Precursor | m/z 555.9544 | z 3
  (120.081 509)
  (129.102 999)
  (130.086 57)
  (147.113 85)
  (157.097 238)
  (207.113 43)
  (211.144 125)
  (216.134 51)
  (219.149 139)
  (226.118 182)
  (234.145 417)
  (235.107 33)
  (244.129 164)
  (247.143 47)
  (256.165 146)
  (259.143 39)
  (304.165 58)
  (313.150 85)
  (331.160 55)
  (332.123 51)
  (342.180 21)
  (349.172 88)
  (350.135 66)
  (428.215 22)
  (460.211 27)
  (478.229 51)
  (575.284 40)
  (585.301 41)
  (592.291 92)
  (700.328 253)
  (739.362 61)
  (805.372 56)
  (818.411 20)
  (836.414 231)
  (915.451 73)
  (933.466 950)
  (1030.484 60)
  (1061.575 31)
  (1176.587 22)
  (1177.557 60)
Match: VGVFSDKPPFGSVDSK
Estimated confidence: almost certain
Lower-ranked matches: none close
Modifications: none
Explained intensity: 83%
Bonds covered: 10 of 15
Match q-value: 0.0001
Measured neutral mass: 1664.841 Da
Marked peaks: {"a2": 129.102, "y9": 933.466, "Imm-F": 120.081, "y2": 234.145, "b2": 157.097, "y8": 836.414, "int. DK": 244.129, "b3": 256.165, "int. VF-CO": 219.149, "y6": 592.291, "y3": 349.172, "y1": 147.113, "y9-H2O": 915.451, "int. FSD": 350.135, "y7": 739.362, "int. GVF": 304.165, "y1-NH3": 130.086, "y3-H2O": 331.160, "int. FSD-H2O": 332.123, "y2-H2O": 216.134, "int. FSDK": 478.229, "int. VF": 247.143, "int. FS-CO": 207.113, "int. PPFGSV": 585.301, "int. FS": 235.107, "int. SDKP": 428.215, "y11": 1176.587, "int. PPF": 342.180, "y8-H2O": 818.411}

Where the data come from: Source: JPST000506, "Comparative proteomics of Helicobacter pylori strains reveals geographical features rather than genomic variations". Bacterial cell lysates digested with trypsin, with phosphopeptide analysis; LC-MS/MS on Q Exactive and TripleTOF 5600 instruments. Sample conditions: organism: Helicobacter pylori. The digesting enzyme was trypsin.